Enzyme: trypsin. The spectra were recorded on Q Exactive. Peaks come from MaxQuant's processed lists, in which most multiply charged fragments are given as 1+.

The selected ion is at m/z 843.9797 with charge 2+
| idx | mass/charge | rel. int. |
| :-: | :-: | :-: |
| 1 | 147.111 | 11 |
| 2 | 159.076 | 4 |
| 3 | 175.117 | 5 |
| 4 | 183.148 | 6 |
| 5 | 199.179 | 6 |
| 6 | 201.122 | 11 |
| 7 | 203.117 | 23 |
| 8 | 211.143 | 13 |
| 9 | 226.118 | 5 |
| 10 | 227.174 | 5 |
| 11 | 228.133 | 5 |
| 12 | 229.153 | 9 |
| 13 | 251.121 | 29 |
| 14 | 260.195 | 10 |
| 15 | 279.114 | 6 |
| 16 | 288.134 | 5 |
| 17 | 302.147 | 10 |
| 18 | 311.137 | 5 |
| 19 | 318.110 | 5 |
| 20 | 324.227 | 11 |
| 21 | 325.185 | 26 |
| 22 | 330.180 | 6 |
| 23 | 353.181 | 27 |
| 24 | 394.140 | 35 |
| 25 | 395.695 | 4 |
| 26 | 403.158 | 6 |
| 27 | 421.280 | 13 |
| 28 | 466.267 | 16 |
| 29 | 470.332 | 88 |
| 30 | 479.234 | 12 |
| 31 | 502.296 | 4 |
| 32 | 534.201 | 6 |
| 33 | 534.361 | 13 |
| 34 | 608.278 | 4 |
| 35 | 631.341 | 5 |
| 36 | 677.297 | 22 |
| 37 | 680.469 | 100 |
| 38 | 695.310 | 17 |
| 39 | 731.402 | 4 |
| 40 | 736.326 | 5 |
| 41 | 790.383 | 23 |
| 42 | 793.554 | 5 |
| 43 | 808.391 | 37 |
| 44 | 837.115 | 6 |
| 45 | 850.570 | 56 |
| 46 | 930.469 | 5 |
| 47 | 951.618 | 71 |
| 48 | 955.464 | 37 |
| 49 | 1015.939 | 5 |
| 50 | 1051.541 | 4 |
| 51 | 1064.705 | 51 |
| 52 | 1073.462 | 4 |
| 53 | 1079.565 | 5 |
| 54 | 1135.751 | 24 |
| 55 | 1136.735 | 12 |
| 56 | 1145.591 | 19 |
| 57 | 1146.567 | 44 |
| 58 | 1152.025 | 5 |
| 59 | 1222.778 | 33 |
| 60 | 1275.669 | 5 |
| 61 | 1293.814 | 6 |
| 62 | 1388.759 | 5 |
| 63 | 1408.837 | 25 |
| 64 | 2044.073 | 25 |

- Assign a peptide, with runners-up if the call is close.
  FMDASALTGIPLPLIK (firm)

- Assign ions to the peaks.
  147.111	y1
260.195	y2
470.332	y4
680.469	y6
793.554	y7
850.570	y8
951.618	y9
1064.705	y10
1135.751	y11
1222.778	y12
1293.814	y13
1408.837	y14
279.114	b2
394.140	b3
736.326	b7
534.201	b5-H2O
251.121	a2
159.076	internal-AS
183.148	internal-IP-CO
199.179	internal-LI-CO
211.143	internal-IP
227.174	internal-LI
318.110	internal-MDA
324.227	internal-IPL
421.280	internal-IPLP
534.361	internal-PLPLI

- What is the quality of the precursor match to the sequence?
  The expected m/z is 843.9786, making the error +1.3 ppm.

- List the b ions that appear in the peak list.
  b2, b3 and b7.

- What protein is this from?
  Cyclin-dependent kinase 2 (CDK2, P24941), residues 90 to 105.